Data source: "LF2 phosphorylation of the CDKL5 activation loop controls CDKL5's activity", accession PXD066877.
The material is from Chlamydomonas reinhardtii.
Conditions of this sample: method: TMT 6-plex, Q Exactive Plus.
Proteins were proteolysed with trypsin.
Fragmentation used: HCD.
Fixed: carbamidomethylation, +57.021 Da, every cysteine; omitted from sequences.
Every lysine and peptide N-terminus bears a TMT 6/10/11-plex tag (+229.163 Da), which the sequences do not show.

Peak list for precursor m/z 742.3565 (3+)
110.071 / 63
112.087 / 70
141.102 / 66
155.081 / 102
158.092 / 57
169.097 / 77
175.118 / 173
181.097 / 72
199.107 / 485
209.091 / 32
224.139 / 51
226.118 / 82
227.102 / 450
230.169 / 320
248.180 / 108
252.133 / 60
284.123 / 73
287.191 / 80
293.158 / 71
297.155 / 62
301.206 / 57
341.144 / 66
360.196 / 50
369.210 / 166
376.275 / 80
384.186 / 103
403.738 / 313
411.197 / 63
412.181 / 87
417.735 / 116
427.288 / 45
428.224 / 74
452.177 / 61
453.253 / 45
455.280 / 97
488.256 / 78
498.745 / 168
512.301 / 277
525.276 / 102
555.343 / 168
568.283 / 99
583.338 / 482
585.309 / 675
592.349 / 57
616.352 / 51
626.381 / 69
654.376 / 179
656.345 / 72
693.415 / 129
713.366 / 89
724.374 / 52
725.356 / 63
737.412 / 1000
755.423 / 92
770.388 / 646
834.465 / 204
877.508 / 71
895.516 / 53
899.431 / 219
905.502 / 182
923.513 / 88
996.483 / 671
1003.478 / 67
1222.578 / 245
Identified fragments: [(175.118, "y1"), (360.196, "y4"), (488.256, "y6"), (585.309, "y7"), (293.158, "y7²⁺"), (656.345, "y8"), (713.366, "y9"), (770.388, "y10"), (899.431, "y11"), (996.483, "y12"), (498.745, "y12²⁺"), (1222.578, "y14"), (287.191, "b1"), (455.280, "b3"), (512.301, "b4"), (583.338, "b5"), (654.376, "b6"), (1003.478, "b9"), (158.092, "y1-NH3"), (568.283, "y7-NH3"), (737.412, "b7-H3PO4"), (834.465, "b8-H3PO4"), (905.502, "b9-H3PO4"), (427.288, "a3"), (555.343, "a5"), (626.381, "a6"), (141.102, "PA-CO internal"), (155.081, "PG internal"), (169.097, "PA internal"), (199.107, "PE-CO internal"), (209.091, "PE-H2O internal"), (226.118, "PAG internal"), (227.102, "PE internal"), (284.123, "PEG internal"), (297.155, "PAGA internal"), (341.144, "PEGG internal"), (411.197, "PGAAGG internal"), (412.181, "PEGGA internal"), (112.087, "Imm-R-NH3"), (230.169, "intact tag")]
First choice: GPAGAAT[Phospho]PAPEPEGGAPGAAGGR (very high, 99%)
Modifications: phosphorylation on T7; Chemical formula: C88[13C]4H147N27[15N]O34P; Mass error: +0.0 ppm; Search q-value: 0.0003; Taxon: Chlamydomonas reinhardtii; Neutral mass: 2224.048 Da; Order taken from the database: P2-A3, T7-A9, P10-E11, G18-A19, A20-G22